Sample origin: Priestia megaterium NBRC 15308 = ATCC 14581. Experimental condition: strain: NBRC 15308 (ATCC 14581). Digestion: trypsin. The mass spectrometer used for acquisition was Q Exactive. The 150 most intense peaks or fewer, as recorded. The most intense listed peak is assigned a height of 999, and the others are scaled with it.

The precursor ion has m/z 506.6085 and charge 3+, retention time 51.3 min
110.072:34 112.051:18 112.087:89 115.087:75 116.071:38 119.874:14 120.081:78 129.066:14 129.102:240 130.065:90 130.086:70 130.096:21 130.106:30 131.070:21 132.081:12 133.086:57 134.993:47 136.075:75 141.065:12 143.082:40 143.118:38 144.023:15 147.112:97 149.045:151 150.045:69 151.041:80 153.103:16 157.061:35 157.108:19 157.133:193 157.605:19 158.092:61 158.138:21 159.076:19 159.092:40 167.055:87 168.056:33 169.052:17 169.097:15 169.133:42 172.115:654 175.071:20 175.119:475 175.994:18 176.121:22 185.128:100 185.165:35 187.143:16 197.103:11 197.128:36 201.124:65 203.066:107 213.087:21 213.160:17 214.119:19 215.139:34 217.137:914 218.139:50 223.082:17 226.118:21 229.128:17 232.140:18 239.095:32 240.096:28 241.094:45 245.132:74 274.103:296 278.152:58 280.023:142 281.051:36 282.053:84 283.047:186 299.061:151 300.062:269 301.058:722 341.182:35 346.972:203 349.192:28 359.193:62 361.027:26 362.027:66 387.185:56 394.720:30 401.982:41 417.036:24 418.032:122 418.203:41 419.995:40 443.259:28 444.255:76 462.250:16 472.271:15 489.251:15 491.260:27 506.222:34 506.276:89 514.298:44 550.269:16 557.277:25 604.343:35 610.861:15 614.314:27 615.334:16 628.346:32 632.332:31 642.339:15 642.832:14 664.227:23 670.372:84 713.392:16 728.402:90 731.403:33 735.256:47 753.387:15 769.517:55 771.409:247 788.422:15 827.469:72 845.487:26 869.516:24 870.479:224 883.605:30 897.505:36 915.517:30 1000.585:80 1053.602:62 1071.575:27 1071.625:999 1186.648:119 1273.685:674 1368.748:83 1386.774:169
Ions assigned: [(1071.63, "y9"), (217.14, "a2"), (1273.69, "y11"), (175.12, "y1"), (274.10, "internal-SDA"), (771.41, "y6-NH3"), (870.48, "y7-NH3"), (157.13, "internal-AI-CO"), (1386.77, "y12"), (1186.65, "y10"), (203.07, "internal-SD"), (185.13, "internal-AI"), (112.09, "imm(R-NH3)"), (670.37, "y5-NH3"), (1368.75, "y12-H2O"), (1000.59, "y8"), (444.26, "y7²⁺"), (245.13, "b2"), (201.12, "internal-LS"), (1053.60, "y9-H2O"), (158.09, "y1-NH3"), (387.19, "internal-LSDA"), (218.14, "a2 iso1"), (418.20, "y3"), (197.13, "internal-TI-H2O"), (185.17, "internal-IV-CO"), (215.14, "internal-TI"), (628.35, "y11-H2O²⁺"), (394.72, "y6²⁺"), (557.28, "y4-NH3"), (176.12, "y1 iso1"), (158.14, "internal-AI-CO iso1"), (175.07, "internal-SD-CO"), (157.11, "y1-H2O"), (213.16, "internal-IV"), (187.14, "internal-TI-CO")]
Ranking:
1. MLSDAIVTIRNER (99%)
PTMs: none | Calculated monoisotopic mass: 1516.8032 Da | Mass error: +0.3 ppm | Explained intensity: 49% | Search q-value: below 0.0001 | Protein match: Endonuclease MutS2 (mutS2, A0A0B6AIR3) | Protein positions: 185-197 | Precursor neutral mass: 1516.804 Da